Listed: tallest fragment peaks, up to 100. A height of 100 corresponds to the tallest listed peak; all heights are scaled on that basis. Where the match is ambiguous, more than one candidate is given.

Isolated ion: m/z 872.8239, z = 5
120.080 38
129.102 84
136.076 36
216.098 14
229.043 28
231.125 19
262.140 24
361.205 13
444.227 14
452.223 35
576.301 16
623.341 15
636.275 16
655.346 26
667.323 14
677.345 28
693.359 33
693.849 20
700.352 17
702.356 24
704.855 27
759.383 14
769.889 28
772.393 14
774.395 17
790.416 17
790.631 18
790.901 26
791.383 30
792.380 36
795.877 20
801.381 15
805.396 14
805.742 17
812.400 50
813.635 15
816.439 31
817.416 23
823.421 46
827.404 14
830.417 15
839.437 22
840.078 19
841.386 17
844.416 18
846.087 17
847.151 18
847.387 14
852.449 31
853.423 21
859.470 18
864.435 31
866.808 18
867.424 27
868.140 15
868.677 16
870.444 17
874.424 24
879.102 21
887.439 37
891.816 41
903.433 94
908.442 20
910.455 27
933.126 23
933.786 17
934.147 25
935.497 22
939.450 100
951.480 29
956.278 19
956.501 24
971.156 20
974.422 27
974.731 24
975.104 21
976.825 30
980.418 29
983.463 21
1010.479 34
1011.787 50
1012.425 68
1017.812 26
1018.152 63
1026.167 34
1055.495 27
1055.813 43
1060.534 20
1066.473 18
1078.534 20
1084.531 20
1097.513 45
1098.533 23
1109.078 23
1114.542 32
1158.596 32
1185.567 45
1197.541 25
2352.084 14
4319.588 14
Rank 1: KHQLLEADISAHEDRLKDLNSQADSLM[+15.9949]TSSAFDTSQVKD
Conf.: 0.90
Theoretical neutral mass: 4359.0925 Da; Explained intensity: 14%; From protein: Spectrin alpha chain, non-erythrocytic 1 (SPTAN1, Q13813); Organism: Homo sapiens; Order not fixed by the main ion series: K1-D8, I9-L26, M27-S29, S35-Q36, K38-D39
Explained peaks: imm. F = 120.080, y2 = 262.140, y3 = 361.205, y5 = 576.301, y6 = 677.345, y7 = 792.380, b8 = 935.497, y8 = 939.450, b26 3+ = 976.825, y9 = 1010.479, y10 = 1097.513

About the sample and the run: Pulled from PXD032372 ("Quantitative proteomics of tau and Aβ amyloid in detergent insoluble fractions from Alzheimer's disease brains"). Species: Homo sapiens. Conditions of this sample: material: frontal cortex; clinical group: Alzheimer's disease. Proteins were cut into peptides with Lys-N. Mass spectrometer Orbitrap Eclipse, fragmentation HCD.